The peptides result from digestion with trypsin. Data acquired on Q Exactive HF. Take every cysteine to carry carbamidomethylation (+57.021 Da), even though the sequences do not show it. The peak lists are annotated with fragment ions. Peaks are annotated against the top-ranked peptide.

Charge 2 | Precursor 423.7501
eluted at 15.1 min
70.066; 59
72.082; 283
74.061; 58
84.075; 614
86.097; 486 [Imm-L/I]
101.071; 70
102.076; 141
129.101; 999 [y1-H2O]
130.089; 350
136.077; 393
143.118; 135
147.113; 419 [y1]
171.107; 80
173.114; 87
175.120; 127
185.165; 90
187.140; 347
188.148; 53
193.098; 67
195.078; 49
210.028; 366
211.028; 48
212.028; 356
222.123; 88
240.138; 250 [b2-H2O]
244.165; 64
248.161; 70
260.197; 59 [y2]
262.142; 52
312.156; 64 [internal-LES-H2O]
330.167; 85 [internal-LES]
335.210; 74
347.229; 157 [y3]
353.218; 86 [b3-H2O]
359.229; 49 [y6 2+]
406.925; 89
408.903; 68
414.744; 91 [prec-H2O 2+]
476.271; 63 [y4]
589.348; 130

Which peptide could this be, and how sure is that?
EKLESIK (confidence 90%)

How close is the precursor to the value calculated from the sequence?
The calculated value is m/z 423.7502, and the resulting error is -0.2 ppm.

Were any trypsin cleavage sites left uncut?
Missed sites: 1, after K2.